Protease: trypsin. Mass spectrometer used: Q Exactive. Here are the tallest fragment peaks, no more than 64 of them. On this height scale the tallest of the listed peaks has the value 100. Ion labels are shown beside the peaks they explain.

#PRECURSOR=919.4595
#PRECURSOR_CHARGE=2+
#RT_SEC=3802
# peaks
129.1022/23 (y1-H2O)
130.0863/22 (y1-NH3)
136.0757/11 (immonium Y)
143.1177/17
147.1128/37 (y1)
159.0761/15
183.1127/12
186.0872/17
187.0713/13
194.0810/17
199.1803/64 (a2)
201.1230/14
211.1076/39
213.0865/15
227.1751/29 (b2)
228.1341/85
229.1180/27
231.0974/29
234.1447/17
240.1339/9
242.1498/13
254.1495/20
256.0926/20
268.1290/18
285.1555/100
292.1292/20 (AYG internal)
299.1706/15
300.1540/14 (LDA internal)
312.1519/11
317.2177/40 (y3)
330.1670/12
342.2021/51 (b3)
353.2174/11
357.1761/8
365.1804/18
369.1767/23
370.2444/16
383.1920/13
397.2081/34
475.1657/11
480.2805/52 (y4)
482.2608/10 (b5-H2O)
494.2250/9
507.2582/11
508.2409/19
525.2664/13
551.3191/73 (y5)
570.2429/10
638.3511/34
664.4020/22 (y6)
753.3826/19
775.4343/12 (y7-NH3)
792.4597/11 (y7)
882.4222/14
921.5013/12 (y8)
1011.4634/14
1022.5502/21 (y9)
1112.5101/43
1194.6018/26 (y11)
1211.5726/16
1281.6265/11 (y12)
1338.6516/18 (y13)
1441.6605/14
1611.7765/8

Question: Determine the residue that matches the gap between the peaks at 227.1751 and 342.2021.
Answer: The difference is 115.0270, which corresponds to aspartate (D), residue mass 115.0269.

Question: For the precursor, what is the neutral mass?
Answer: Using (m/z − 1.00728) × 2, the mass is 1836.904 Da.

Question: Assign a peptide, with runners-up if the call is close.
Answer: ILDASGSGDTEQIAYGIK, 0.99

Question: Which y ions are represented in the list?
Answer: y1, y3, y4, y5, y6, y7, y8, y9, y11, y12 and y13.